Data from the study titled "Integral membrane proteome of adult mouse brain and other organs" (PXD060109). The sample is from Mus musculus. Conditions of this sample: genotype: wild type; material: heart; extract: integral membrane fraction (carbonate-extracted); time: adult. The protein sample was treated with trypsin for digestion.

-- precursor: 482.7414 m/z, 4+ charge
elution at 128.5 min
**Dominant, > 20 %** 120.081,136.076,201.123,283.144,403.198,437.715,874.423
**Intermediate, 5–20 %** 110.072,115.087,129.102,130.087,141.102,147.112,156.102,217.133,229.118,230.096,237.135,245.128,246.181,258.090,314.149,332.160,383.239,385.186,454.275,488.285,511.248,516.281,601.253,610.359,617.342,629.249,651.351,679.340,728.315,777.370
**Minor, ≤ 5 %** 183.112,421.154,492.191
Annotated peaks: imm(H) at 110.072 | imm(F) at 120.081 | y1-H2O at 129.102 | y1-NH3 at 130.087 | imm(Y) at 136.076 | y1 at 147.112 | a2 at 201.123 | internal-PF-CO at 217.133 | b2 at 229.118 | internal-PC[Carbamidomethyl]-CO at 230.096 | internal-HV at 237.135 | internal-PF at 245.128 | y2 at 246.181 | internal-PC[Carbamidomethyl] at 258.090 | internal-PFS-H2O at 314.149 | internal-PFS at 332.160 | y3 at 383.239 | internal-PFSA at 403.198 | internal-PC[Carbamidomethyl]Y at 421.154 | y7(2+) at 437.715 | y4 at 454.275 | internal-PC[Carbamidomethyl]YA at 492.191 | y8(2+) at 511.248 | internal-PFSAI at 516.281 | y5 at 617.342 | internal-PC[Carbamidomethyl]YAH at 629.249 | internal-PFSAIY at 679.340 | internal-PC[Carbamidomethyl]YAHV at 728.315 | y6 at 777.370 | y7 at 874.423
Proposed sequence: DIPFSAIYFPC[Carbamidomethyl]YAHVK (99%)
PTMs: carbamidomethylation on C11
Elemental formula: C93H130N20O23S
Bonds covered: 9 of 15
Protein match: Electrogenic aspartate/glutamate antiporter SLC25A13, mitochondrial (Slc25a13, Q9QXX4)
Protein positions: 494-509
Organism: Mus musculus
Neutral mass: 1926.936 Da